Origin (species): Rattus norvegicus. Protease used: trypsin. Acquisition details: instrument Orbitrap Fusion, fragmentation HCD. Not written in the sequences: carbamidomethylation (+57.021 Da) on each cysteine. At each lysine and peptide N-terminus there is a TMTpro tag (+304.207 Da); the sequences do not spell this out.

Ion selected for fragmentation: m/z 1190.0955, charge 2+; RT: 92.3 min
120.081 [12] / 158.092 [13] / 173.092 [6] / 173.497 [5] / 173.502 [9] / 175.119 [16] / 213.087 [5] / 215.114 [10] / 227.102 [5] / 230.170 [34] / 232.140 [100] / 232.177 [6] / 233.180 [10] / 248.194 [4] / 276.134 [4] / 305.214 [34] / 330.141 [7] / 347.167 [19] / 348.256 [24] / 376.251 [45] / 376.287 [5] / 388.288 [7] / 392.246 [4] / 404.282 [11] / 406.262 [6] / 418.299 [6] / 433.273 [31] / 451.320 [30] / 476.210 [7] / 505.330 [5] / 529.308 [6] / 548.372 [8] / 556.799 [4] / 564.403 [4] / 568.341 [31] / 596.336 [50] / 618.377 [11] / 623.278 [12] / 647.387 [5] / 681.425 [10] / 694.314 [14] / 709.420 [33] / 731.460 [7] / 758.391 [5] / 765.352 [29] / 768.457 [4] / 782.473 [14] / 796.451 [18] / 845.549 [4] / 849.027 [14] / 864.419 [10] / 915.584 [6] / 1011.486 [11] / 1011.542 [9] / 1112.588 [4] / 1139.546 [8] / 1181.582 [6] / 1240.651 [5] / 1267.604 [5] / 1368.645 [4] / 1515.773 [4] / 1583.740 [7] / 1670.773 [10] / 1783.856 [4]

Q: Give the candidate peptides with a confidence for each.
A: AGYLSTNTQQFVAAFEDGR 0.99

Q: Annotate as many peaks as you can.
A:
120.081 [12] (imm(F)) / 158.092 [13] (y1-NH3) / 173.092 [6] (unknown) / 173.497 [5] (unknown) / 173.502 [9] (unknown) / 175.119 [16] (y1) / 213.087 [5] (unknown) / 215.114 [10] (y2-NH3) / 227.102 [5] (unknown) / 230.170 [34] (unknown) / 232.140 [100] (y2) / 232.177 [6] (unknown) / 233.180 [10] (unknown) / 248.194 [4] (unknown) / 276.134 [4] (int QF) / 305.214 [34] (intact tag) / 330.141 [7] (y3-NH3) / 347.167 [19] (y3) / 348.256 [24] (a1) / 376.251 [45] (b1) / 376.287 [5] (unknown) / 388.288 [7] (unknown) / 392.246 [4] (unknown) / 404.282 [11] (unknown) / 406.262 [6] (unknown) / 418.299 [6] (unknown) / 433.273 [31] (b2) / 451.320 [30] (unknown) / 476.210 [7] (y4) / 505.330 [5] (unknown) / 529.308 [6] (unknown) / 548.372 [8] (unknown) / 556.799 [4] (unknown) / 564.403 [4] (unknown) / 568.341 [31] (a3) / 596.336 [50] (b3) / 618.377 [11] (unknown) / 623.278 [12] (y5) / 647.387 [5] (unknown) / 681.425 [10] (a4) / 694.314 [14] (y6) / 709.420 [33] (b4) / 731.460 [7] (unknown) / 758.391 [5] (unknown) / 765.352 [29] (y7) / 768.457 [4] (a5) / 782.473 [14] (unknown) / 796.451 [18] (b5) / 845.549 [4] (unknown) / 849.027 [14] (unknown) / 864.419 [10] (y8) / 915.584 [6] (unknown) / 1011.486 [11] (y9) / 1011.542 [9] (b7) / 1112.588 [4] (b8) / 1139.546 [8] (y10) / 1181.582 [6] (precursor-NH3 2+) / 1240.651 [5] (b9) / 1267.604 [5] (y11) / 1368.645 [4] (y12) / 1515.773 [4] (b11) / 1583.740 [7] (y14) / 1670.773 [10] (y15) / 1783.856 [4] (y16)

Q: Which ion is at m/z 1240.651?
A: The m/z 1240.651 peak is b9, meaning the first 9 residues (AGYLSTNTQ), charge 1+.